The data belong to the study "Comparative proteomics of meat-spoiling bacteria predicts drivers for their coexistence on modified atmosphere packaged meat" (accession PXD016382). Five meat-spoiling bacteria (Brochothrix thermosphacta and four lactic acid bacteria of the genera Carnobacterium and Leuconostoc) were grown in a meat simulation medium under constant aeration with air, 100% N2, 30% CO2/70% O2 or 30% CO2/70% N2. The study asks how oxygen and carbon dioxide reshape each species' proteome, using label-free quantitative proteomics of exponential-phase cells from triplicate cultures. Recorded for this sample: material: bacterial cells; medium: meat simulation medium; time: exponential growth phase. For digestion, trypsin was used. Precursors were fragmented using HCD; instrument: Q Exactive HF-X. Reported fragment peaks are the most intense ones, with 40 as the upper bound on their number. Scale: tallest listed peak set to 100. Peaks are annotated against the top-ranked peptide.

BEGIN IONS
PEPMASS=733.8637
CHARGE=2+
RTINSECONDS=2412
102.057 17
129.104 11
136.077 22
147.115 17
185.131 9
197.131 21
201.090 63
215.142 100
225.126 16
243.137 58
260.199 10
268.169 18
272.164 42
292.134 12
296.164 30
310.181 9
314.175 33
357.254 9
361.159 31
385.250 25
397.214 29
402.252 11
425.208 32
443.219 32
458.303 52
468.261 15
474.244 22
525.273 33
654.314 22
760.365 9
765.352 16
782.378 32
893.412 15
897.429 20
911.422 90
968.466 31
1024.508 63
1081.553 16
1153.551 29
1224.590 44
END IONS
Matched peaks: {"a1": 102.06, "y1-H2O": 129.10, "imm. Y": 136.08, "y1": 147.12, "int LA": 185.13, "int AE": 201.09, "a2": 215.14, "b2-H2O": 225.13, "b2": 243.14, "b3-H2O": 296.16, "y2": 310.18, "b3": 314.18, "y3": 397.21, "b4-H2O": 425.21, "b4": 443.22, "y5": 525.27, "y6": 654.31, "y7-NH3": 765.35, "y7": 782.38, "y8-H2O": 893.41, "y8": 911.42, "y9": 1024.51, "y10": 1153.55, "y11": 1224.59}
Peptide call: ELAEIEQEGASYK [confident]
Mods: none
Calculated mass: 1465.6937 Da
Error: +13.1 ppm
Organism: Carnobacterium divergens
Neutral mass: 1465.713 Da
Stretches of unproven order: E1-L2, G9-A10